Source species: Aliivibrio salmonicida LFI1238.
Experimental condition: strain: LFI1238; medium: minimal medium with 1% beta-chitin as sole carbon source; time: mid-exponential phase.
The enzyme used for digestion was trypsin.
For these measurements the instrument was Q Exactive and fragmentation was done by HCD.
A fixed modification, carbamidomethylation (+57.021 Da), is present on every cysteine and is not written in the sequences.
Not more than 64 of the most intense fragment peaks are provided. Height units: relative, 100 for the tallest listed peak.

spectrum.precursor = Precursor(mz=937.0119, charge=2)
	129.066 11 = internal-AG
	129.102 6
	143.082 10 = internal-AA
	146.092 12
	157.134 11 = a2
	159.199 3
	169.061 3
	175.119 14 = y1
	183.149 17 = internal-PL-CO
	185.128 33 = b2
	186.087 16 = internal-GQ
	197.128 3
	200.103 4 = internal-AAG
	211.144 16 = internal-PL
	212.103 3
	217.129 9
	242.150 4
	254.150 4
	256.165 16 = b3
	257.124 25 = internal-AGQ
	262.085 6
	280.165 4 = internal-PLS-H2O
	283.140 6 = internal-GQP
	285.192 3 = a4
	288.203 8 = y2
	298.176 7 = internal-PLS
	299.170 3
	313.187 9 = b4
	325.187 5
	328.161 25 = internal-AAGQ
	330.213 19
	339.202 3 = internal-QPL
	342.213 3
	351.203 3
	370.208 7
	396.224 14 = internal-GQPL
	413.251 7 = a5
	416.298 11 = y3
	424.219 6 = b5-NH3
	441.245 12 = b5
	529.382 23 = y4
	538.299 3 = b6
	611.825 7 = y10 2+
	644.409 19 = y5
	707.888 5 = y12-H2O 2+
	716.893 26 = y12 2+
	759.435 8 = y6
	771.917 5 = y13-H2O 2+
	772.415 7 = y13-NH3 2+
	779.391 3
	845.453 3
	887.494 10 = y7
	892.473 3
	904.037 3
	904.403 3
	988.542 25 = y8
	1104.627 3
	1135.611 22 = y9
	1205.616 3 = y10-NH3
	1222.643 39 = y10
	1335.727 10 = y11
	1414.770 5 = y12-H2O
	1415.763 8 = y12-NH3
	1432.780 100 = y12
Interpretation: IAAGQPLSFTQDDIKLR [99%]
Modifications: none
Chemical formula: C83H137N23O26
Precursor error: -0.7 ppm
Matched intensity: 85%
Cleavages seen: 15 of 16
Source protein: Biotin carboxylase (accC, B6ENA2)
Location: 315-331
Precursor neutral mass: 1872.009 Da